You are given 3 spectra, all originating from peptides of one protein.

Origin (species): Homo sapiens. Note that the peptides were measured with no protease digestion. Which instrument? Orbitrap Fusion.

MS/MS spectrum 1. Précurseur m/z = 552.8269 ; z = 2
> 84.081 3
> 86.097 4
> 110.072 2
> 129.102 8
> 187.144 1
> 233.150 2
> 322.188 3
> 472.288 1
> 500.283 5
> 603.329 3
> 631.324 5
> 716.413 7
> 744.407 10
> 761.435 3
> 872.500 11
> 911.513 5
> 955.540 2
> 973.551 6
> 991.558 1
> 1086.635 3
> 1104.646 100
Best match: RLTEMLKTI
Est. probability: 99%
What each peak is:
precursor: 1104.646
b7: 872.500
b6: 744.407
a6: 716.413
b8: 973.551
b5: 631.324
b4: 500.283
Imm-L/I: 86.097
Imm-K-NH3: 84.081
a5: 603.329
b8-H2O: 955.540
y2: 233.150
a4: 472.288

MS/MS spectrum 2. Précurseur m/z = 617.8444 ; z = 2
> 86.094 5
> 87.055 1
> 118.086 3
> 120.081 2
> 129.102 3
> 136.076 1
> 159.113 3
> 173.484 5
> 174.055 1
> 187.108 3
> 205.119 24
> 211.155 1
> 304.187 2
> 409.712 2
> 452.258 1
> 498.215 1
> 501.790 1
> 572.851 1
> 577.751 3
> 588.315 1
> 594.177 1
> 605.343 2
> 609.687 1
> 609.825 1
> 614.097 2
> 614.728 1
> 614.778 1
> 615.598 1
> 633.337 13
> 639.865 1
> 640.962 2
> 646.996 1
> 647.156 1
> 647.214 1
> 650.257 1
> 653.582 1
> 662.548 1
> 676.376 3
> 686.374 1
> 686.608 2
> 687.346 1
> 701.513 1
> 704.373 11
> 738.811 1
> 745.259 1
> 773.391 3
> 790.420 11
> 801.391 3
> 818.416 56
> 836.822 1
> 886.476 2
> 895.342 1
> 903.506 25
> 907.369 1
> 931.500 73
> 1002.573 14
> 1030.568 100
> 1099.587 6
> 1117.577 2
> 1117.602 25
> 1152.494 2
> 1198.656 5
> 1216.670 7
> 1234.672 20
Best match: RVFTEANLVSV
Est. probability: 99%
What each peak is:
b9: 1030.568
b8: 931.500
b7: 818.416
a8: 903.506
b10: 1117.602
y2: 205.119
precursor: 1234.672
a9: 1002.573
b5: 633.337
a7: 790.420
b6: 704.373
b10-H2O: 1099.587
b7-NH3: 801.391
y2-H2O: 187.108
y1: 118.086
a6: 676.376
y3: 304.187
Imm-F: 120.081
a5: 605.343
b7++: 409.712
b6-NH3: 687.346
Imm-N: 87.055

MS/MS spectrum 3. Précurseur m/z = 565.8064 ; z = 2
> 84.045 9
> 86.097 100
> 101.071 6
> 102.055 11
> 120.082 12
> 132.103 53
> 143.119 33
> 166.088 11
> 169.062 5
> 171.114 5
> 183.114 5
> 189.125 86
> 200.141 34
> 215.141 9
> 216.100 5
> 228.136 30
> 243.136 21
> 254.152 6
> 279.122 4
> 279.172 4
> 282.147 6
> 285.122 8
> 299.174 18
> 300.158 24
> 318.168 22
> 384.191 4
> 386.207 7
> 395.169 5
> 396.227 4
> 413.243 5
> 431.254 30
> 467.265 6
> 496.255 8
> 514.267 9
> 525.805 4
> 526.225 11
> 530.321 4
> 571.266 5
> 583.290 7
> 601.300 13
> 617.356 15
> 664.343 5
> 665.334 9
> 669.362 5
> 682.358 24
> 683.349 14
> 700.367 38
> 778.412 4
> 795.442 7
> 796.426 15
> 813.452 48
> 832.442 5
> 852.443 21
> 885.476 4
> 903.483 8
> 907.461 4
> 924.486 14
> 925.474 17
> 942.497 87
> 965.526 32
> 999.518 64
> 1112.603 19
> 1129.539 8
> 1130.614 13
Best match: NLASQSVLEGL
Est. probability: 99%
What each peak is:
Imm-L/I: 86.097
b9: 942.497
y2: 189.125
b10: 999.518
y1: 132.103
b8: 813.452
b7: 700.367
a2: 200.141
b2: 228.136
y4: 431.254
y3-H2O: 300.158
b7-H2O: 682.358
y3: 318.168
int(LE): 243.136
b3: 299.174
b9-NH3: 925.474
y6: 617.356
b8-NH3: 796.426
b9-H2O: 924.486
b6: 601.300
precursor: 1130.614
Imm-E: 102.055
Imm-E-H2O: 84.045
b5: 514.267
int(LE-CO): 215.141
y9: 903.483
b5-H2O: 496.255
b4: 386.207
b6-H2O: 583.290
b8-H2O: 795.442
b3-NH3: 282.147
Imm-Q: 101.071
y4-H2O: 413.243
y8: 832.442
y2-H2O: 171.114
int(SQ): 216.100
y9-H2O: 885.476
y5: 530.321

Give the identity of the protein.
Midasin (MDN1, Q9NU22).